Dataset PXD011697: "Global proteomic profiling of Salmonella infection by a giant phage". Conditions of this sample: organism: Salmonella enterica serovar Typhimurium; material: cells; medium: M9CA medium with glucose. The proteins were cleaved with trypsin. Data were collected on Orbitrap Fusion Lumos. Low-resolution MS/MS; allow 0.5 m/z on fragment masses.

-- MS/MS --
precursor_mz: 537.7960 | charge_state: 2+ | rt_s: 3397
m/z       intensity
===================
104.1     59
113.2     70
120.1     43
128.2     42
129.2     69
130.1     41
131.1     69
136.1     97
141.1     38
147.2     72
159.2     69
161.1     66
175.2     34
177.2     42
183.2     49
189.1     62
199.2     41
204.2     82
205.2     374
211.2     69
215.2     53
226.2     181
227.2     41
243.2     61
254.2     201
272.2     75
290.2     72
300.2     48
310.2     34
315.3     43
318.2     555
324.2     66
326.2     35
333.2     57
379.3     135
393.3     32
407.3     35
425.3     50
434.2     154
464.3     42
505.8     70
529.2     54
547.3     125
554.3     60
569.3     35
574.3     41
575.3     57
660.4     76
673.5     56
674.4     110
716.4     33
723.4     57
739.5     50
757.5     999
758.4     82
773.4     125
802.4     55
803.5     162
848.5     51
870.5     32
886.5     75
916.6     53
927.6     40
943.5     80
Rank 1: M[+15.9949]GLPLLTEGK (80%); or M[+15.9949]GLPILTEGK (20%)
Ions assigned (top candidate): [(147.2, "y1"), (204.2, "y2"), (333.2, "y3"), (434.2, "y4"), (547.3, "y5"), (660.4, "y6"), (757.5, "y7"), (379.3, "y7²⁺"), (870.5, "y8"), (927.6, "y9"), (464.3, "y9²⁺"), (205.2, "b2"), (318.2, "b3"), (129.2, "y1-H2O"), (739.5, "y7-H2O"), (300.2, "b3-H2O"), (120.1, "a1"), (177.2, "a2"), (290.2, "a3"), (758.4, "y7 M+1")]